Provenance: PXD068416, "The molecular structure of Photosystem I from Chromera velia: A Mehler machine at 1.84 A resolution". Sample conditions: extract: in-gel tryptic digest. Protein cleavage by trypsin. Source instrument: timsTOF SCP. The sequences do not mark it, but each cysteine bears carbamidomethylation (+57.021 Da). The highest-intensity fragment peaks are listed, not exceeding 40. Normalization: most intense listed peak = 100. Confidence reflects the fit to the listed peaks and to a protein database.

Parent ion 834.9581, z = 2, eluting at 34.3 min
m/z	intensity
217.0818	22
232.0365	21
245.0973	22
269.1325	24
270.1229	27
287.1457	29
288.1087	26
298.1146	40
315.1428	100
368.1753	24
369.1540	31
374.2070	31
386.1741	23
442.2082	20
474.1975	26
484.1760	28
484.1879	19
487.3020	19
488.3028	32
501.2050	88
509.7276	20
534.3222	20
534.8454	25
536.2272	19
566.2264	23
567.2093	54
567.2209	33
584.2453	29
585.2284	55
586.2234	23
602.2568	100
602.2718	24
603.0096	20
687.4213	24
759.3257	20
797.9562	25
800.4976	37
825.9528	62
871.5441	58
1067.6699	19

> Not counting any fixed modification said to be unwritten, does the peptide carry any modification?
The answer is no.

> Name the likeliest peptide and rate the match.
* QWADTPVALSILQAR 99%

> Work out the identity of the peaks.
int DT (217.0818); a2 (287.1457); b2-17 (298.1146); b2 (315.1428); b3-18 (368.1753); b3-17 (369.1540); int WADT (474.1975); b4-17 (484.1879); y4 (487.3020); b4 (501.2050); y10^2 (534.3222); b5-18 (584.2453); b5-17 (585.2284); b5 (602.2568); y6 (687.4213); y7 (800.4976); parent-18^2 (825.9528); y8 (871.5441); y10 (1067.6699)

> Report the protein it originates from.
photosystem I (psaB, D9IXI4), residues 1100 to 1114.

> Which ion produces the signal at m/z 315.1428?
What appears at m/z 315.1428 is b2, namely the first 2 residues (QW), charge 1+.

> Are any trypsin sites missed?
The peptide contains none.

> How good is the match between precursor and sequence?
Calculated m/z: 834.9570; error: +1.3 ppm.